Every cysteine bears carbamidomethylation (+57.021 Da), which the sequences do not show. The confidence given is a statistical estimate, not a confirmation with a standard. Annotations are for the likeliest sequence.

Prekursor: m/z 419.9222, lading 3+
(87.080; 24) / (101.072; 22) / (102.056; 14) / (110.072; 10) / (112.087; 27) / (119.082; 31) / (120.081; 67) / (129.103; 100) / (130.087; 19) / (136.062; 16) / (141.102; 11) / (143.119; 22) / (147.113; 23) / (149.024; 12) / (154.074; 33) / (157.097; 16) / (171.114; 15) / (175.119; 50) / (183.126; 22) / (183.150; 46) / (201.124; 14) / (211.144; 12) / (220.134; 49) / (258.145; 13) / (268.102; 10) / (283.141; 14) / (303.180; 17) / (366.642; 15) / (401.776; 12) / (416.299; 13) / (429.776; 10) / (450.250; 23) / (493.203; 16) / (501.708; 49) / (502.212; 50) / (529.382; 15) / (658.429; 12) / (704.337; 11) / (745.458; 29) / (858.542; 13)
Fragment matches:
* 147.11 = y1 +K
* 416.30 = y3 +LR
* 529.38 = y4 +I
* 658.43 = y5 +E
* 745.46 = y6 +S
* 858.54 = y7 +L
* 429.78 = y7(2+)
* 129.10 = y1-H2O
* 130.09 = y1-NH3
* 101.07 = imm(Q)
* 102.06 = imm(E)
* 112.09 = imm(R-NH3)
Putative peptide: TQGLLSEILRK
Estimated confidence: fairly confident
PTMs: none | Chemical formula: C55H100N16O17 | Error: -0.4 ppm | Cleavages seen: 6 of 10 | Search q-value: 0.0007 | Observed mass: 1256.745 Da | Stretches of unproven order: T1-L4, L9-R10

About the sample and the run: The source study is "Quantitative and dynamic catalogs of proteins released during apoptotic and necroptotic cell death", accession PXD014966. Sampled organism(s): Homo sapiens. Experimental condition: treatment: vehicle (DMSO); time: 7 h; method: label-free. The digest was prepared with trypsin. Fragment ions were generated by HCD.